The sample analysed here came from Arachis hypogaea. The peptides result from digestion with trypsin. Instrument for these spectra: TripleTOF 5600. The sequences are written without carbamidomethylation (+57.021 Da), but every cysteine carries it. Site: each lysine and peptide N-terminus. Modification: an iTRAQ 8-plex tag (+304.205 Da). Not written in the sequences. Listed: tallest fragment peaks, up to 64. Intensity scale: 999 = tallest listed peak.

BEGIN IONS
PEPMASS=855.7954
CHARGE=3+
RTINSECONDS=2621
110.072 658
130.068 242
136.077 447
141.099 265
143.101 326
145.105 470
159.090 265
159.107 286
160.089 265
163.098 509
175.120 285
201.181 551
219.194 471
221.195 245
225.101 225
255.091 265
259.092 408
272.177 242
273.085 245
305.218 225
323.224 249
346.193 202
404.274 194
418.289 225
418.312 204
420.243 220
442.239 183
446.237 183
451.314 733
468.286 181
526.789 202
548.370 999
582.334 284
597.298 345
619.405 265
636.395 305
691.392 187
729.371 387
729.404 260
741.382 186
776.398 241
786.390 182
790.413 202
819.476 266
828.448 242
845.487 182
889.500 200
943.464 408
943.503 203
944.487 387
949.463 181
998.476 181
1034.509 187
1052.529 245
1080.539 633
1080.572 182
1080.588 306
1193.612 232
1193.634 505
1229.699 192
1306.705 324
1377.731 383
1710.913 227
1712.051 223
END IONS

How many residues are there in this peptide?
The peptide is 18 residues long.

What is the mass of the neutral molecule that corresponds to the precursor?
2564.364 Da, where the mass equals 3 times (m/z − 1.00728).

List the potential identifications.
YNFVDHLLAAQGLAEAPK
Confidence in the match: 99%

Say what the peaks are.
110.07 [Imm-H] | 136.08 [Imm-Y] | 451.31 [y1] | 468.29 [b1] | 548.37 [y2] | 582.33 [b2] | 597.30 [b7^2] | 619.41 [y3] | 729.37 [b3] | 819.48 [y5] | 828.45 [b4] | 943.46 [b5] | 1052.53 [a6] | 1080.54 [b6] | 1193.63 [b7] | 1306.71 [b8] | 1377.73 [b9]

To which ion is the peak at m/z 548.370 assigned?
mz=548.370; ion=y2; description=the last 2 residues (PK), charge 1+

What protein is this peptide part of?
cytokinin dehydrogenase (Ahy_A01g001621, A0A445ENX5), residues 376 to 393.

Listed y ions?
y1, y2, y3 and y5.

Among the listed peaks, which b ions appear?
b1, b2, b3, b4, b5, b6, b7, b8 and b9.